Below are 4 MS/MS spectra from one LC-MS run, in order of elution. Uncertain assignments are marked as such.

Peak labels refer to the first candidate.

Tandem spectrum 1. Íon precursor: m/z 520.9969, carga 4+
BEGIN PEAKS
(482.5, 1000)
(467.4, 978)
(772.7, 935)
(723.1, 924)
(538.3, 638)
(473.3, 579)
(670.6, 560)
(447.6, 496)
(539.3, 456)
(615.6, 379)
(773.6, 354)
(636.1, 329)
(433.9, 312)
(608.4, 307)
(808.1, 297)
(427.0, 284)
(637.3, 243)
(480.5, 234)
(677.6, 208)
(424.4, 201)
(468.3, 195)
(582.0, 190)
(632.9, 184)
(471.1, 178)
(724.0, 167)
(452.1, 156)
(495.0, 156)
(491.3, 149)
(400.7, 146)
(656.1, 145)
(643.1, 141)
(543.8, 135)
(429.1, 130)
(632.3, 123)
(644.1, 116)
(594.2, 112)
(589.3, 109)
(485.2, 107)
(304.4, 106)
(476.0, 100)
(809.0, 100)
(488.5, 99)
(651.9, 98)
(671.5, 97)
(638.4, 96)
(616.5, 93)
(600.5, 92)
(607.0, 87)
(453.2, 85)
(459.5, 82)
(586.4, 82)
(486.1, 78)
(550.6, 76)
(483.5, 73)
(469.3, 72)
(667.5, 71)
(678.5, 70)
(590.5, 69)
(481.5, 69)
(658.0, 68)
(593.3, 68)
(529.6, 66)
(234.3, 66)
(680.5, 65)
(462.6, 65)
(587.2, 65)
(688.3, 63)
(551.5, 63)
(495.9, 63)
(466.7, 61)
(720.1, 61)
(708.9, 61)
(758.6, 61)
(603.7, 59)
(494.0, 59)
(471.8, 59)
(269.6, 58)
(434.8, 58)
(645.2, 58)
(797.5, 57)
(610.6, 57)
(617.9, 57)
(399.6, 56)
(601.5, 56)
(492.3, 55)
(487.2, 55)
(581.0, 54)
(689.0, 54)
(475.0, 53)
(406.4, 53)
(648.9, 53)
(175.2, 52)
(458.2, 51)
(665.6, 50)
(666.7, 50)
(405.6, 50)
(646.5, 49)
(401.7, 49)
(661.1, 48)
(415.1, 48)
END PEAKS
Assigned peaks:
175.2	y_1
304.4	y_2
433.9	b_6++
467.4	y_3
468.3	y_3 M+1
482.5	b_7++ or b_11+++
491.3	y_8++
538.3	y_4
608.4	y_10++
637.3	y_5
638.4	y_5 M+1
643.1	b_10++
723.1	b_11++
772.7	b_12++
797.5	y_6
808.1	b_13++ or y_13++
Peptide call: YC[Propionamide]EKRDPHLAC[Carbamidomethyl]VAYER
How sure: more likely than not, 65%
Alternatives: none of these (less likely, 35%)

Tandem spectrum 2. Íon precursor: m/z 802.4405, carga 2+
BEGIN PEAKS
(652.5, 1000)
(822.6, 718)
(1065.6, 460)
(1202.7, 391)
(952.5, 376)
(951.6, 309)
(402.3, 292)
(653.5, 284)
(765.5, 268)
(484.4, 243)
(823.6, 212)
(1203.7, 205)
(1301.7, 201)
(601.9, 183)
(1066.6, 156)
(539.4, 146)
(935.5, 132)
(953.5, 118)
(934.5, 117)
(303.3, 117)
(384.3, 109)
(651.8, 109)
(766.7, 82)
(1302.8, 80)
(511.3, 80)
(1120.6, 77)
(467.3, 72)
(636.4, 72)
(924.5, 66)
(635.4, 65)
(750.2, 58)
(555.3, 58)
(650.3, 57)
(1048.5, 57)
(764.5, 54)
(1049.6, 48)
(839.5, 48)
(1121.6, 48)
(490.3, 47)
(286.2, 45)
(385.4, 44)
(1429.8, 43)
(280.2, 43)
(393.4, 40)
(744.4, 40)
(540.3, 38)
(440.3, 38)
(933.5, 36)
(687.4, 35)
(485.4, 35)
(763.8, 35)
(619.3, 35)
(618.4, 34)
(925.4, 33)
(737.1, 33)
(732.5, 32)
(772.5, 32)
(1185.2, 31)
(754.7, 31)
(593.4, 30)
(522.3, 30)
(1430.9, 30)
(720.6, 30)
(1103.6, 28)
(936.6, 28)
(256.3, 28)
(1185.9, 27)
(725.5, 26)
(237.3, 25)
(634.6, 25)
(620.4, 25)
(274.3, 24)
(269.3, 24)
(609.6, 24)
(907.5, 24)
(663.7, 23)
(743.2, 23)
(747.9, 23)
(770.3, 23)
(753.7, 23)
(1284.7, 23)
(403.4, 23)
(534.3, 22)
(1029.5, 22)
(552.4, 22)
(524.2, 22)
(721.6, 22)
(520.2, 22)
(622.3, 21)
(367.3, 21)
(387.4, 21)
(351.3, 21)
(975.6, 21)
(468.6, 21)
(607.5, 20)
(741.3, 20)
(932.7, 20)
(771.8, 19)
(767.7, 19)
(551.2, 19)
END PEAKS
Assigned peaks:
256.3	y_2-H2O
274.3	y_2
286.2	b_2-NH3
303.3	b_2
384.3	b_3-H2O
387.4	y_3
402.3	b_3
403.4	b_3 M+1
484.4	y_4
485.4	y_4 M+1
511.3	a_4
522.3	b_4-NH3
539.4	b_4
540.3	b_4 M+1
555.3	y_5
601.9	y_11++
636.4	b_5-NH3
651.8	y_12++
652.5	y_6
765.5	y_7
822.6	y_8
823.6	y_8 M+1
839.5	b_7
924.5	a_8
933.5	y_9-H2O
934.5	b_8-H2O
935.5	b_8-NH3
936.6	b_8-NH3 M+1
951.6	y_9
952.5	b_8
953.5	b_8 M+1
1049.6	b_9
1065.6	y_10
1066.6	y_10 M+1
1103.6	b_10-NH3
1120.6	b_10
1121.6	b_10 M+1
1202.7	y_11
1203.7	y_11 M+1
1284.7	y_12-NH3
1301.7	y_12
1302.8	y_12 M+1
Peptide call: C[Propionamide]KVHNEGLPAPIVR
How sure: about even, 60%
Alternatives: none of these (about even, 40%)

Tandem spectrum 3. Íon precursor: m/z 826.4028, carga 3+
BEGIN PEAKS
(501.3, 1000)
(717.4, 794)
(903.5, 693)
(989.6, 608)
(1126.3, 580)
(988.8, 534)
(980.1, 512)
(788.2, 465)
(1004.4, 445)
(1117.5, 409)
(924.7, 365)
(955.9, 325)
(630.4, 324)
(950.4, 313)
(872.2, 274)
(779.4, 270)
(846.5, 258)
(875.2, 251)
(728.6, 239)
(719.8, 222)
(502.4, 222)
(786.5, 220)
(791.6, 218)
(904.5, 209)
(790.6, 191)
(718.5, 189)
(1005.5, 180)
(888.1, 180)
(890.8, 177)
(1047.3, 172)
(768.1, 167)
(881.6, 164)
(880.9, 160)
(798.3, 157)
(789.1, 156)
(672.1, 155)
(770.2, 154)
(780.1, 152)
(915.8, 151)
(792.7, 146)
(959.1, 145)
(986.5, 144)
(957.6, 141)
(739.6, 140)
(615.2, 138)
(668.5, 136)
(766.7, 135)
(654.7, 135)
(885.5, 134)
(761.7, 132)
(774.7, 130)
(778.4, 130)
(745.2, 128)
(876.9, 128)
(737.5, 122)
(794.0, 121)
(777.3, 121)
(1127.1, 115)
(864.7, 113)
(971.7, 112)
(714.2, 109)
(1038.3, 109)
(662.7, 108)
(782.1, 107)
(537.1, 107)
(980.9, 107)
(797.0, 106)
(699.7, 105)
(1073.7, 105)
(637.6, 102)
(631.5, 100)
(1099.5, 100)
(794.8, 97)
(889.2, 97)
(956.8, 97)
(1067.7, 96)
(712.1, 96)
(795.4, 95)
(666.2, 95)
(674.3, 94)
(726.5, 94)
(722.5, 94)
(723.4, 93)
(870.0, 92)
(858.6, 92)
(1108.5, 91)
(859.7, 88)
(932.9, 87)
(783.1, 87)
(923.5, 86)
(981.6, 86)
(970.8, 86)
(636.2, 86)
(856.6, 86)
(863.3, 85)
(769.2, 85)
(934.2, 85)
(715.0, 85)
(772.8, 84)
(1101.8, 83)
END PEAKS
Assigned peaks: nothing assigned
Peptide call: unidentified

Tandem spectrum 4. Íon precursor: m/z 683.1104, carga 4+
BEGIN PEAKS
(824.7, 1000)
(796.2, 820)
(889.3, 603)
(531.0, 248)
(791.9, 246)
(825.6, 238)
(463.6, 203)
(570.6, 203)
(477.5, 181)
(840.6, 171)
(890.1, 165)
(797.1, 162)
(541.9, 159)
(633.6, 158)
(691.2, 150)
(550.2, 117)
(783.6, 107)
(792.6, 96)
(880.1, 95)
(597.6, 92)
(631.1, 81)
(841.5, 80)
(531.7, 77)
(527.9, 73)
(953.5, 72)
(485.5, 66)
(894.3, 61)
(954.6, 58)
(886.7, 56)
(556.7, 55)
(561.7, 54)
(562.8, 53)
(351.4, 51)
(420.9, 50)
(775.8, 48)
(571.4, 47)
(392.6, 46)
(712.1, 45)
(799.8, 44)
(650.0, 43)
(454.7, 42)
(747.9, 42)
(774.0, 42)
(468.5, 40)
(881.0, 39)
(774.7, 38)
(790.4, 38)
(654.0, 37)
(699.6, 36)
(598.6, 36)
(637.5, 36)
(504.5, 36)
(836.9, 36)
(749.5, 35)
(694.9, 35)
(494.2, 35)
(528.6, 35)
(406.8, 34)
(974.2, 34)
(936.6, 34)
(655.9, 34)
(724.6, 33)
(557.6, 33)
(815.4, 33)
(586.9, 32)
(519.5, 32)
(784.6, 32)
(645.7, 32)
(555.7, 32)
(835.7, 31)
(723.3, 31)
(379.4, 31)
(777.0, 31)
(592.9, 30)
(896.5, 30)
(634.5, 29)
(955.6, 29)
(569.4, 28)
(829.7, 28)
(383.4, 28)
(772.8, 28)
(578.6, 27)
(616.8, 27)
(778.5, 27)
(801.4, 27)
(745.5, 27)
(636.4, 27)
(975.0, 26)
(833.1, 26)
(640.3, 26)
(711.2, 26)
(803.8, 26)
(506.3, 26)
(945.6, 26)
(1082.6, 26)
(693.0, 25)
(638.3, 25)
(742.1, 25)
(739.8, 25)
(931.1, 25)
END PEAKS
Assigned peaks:
383.4	b_3
477.5	b_8++
506.3	y_4
531.0	y_14+++
541.9	b_9++
550.2	y_15+++
570.6	b_10++
597.6	b_5
598.6	b_5 M+1
631.1	y_17+++
633.6	y_11++
691.2	y_12++
783.6	b_6
784.6	b_6 M+1
796.2	y_14++
824.7	y_15++
840.6	b_7
841.5	b_7 M+1
880.1	y_16-H2O++
889.3	y_16++
1082.6	b_9
Peptide call: LIRDVWGIEGPIDAAFTRVNC[Propionamide]QGK
How sure: more likely than not, 80%
Alternatives: none of these (less likely, 20%)

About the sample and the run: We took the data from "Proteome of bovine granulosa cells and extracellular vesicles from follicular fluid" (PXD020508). Species sampled: Bos taurus. Proteolytic enzyme: trypsin. Spectra were acquired on LTQ Orbitrap Velos. The fragment scans are low resolution (about ±0.5 m/z).